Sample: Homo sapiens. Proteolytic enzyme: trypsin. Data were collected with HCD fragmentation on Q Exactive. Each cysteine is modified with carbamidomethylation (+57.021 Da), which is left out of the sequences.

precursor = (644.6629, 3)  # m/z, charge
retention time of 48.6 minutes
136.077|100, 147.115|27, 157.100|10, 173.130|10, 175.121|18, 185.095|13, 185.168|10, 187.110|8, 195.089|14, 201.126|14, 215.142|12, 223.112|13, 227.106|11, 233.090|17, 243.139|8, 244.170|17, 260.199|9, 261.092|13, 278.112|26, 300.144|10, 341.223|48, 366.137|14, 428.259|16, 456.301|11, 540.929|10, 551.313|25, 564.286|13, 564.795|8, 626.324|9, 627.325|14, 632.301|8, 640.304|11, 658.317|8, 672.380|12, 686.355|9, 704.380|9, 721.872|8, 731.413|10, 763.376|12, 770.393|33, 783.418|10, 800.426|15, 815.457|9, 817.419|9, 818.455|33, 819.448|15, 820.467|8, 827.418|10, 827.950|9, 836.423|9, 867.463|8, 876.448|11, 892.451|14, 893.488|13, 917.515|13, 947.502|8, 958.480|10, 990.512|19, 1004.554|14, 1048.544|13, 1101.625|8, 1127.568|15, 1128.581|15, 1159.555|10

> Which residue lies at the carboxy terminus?
Lysine (K).

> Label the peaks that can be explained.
{"147.115": "y1", "244.170": "y2", "341.223": "y3", "428.259": "y4", "640.304": "b6-H2O", "658.317": "b6", "672.380": "y6", "783.418": "y7-NH3", "800.426": "y7", "947.502": "y8", "1048.544": "y9"}

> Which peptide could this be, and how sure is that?
EKDSPTPETFQMLSPPK
Probability: 99%

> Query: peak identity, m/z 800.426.
m/z 800.426 is identified as y7, representing the last 7 residues (QMLSPPK), charge 1+.

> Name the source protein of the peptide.
Isoform 2 of Procollagen-lysine,2-oxoglutarate 5-dioxygenase 2 (PLOD2, O00469-2), residues 505 to 521 (other genes whose proteins hold it: 1).